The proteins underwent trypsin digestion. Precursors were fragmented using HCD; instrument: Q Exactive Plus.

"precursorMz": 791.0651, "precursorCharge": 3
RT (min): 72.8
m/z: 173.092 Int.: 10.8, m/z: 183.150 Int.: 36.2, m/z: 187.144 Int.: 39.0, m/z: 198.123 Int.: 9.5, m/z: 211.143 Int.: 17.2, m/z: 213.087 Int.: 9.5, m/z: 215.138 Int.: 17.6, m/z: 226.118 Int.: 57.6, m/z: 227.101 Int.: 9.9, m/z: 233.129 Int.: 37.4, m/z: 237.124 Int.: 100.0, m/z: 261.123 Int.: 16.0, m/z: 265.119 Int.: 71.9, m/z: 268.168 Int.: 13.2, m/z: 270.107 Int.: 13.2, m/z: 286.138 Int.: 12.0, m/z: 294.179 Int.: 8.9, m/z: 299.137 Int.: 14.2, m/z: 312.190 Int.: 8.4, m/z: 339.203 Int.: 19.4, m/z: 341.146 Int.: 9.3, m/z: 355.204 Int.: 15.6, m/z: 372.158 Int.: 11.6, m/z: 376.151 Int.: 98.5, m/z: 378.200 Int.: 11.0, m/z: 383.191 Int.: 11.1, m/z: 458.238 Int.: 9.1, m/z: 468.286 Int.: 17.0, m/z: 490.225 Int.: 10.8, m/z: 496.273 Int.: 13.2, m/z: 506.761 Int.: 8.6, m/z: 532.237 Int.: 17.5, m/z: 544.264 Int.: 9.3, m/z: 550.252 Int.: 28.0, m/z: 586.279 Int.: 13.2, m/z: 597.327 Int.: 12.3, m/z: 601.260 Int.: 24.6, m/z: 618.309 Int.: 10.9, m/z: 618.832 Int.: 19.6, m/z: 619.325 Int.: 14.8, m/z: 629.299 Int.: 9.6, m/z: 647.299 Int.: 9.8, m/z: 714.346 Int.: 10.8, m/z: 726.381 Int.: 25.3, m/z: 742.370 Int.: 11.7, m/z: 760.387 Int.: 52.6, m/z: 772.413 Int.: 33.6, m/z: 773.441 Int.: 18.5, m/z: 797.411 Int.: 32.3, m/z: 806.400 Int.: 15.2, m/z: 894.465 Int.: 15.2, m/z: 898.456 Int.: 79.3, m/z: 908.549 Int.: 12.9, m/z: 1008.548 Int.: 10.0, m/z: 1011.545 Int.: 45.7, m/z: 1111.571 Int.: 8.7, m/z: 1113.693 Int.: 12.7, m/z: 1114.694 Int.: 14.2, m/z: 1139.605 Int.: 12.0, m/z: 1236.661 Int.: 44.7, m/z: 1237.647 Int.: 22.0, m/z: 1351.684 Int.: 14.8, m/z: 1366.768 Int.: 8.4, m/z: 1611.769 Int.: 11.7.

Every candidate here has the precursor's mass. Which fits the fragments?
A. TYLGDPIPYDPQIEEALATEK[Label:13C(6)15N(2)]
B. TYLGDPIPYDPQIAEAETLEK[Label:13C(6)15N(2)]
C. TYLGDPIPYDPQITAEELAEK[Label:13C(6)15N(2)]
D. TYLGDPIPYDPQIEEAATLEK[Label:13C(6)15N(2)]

Best fit: C
b and y ions that find a matching peak: 13 for A, 13 for B, 18 for C and 13 for D.

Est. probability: 99%
Peak annotations: a(2) = 237.124, PYD internal = 376.151, y(8) = 898.456, b(2) = 265.119, PQ internal = 226.118, b(7) = 760.387, y(9) = 1011.545, y(11) = 1236.661, IT-CO internal = 187.144, PY-CO internal = 233.129, PI-CO internal = 183.150, y(7) = 797.411, b(5) = 550.252, y(6) = 726.381, PYDPQ internal = 601.260, y(11) 2+ = 618.832, PQI internal = 339.203, IT internal = 215.138, b(5)-H2O = 532.237, PI internal = 211.143, y(4) = 468.286, PY internal = 261.123, y(3) = 355.204, y(14) 2+ = 806.400, y(12) = 1351.684, GDP internal = 270.107, y(5) = 597.327, LGD internal = 286.138, y(10) = 1139.605, y(14) = 1611.769, b(7)-H2O = 742.370, LGDP internal = 383.191, b(3) = 378.200, PYDPQI internal = 714.346, TA internal = 173.092, b(6) = 647.299, b(6)-H2O = 629.299, PQ-CO internal = 198.123, DP internal = 213.087, DPQ internal = 341.146